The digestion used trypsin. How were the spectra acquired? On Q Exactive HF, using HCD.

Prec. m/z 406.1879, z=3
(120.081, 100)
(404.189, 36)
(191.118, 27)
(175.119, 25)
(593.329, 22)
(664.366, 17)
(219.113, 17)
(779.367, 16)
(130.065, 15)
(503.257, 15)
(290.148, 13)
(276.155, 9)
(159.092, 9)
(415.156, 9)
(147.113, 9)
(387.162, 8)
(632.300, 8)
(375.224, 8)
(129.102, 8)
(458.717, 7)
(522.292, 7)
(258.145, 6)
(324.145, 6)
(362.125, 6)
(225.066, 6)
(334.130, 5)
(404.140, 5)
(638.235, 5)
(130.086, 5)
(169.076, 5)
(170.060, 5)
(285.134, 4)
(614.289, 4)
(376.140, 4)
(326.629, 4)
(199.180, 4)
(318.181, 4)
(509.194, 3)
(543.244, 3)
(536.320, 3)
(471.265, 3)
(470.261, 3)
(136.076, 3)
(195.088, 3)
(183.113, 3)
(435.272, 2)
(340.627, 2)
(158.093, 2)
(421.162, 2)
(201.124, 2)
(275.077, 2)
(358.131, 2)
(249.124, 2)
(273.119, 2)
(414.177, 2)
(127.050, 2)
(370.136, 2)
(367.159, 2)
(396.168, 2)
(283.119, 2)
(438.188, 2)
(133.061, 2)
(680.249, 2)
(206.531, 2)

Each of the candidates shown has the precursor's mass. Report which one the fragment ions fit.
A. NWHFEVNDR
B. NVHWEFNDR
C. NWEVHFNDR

NWHFEVNDR (A).

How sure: 99%
Marked peaks: 120.081 Imm-F, 158.093 y1-NH3, 159.092 Imm-W, 175.119 y1, 273.119 y2-NH3, 283.119 b2-H2O, 285.134 HF internal, 290.148 y2, 324.145 WH internal, 387.162 y3-NH3, 396.168 HFE-H2O internal, 404.189 y3, 414.177 HFE internal, 421.162 b3-NH3, 438.188 b3, 458.717 y7++, 503.257 y4, 543.244 y8-NH3++, 614.289 y5-H2O, 632.300 y5, 779.367 y6